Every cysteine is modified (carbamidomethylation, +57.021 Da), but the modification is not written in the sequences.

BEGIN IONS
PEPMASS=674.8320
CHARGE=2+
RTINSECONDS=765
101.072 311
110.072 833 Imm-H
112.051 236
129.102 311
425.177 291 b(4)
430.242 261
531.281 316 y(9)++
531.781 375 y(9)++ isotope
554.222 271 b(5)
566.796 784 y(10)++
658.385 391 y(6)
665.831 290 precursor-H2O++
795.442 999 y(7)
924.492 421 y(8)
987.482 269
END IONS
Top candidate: SEAHEHAAEVLR
ID confidence: 90%
Mods: none | Calculated mass: 1347.6531 Da | Precursor error: -2.7 ppm | Precursor neutral mass: 1347.649 Da

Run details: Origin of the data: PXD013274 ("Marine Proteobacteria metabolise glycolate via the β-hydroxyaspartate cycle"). The sample under study is from Paracoccus denitrificans PD1222. The sample: strain: PD1222; material: cells; time: mid-exponential phase; extract: SDS lysate, tryptic peptides (SP3). Digestion of the proteins employed trypsin. Which instrument? Q Exactive.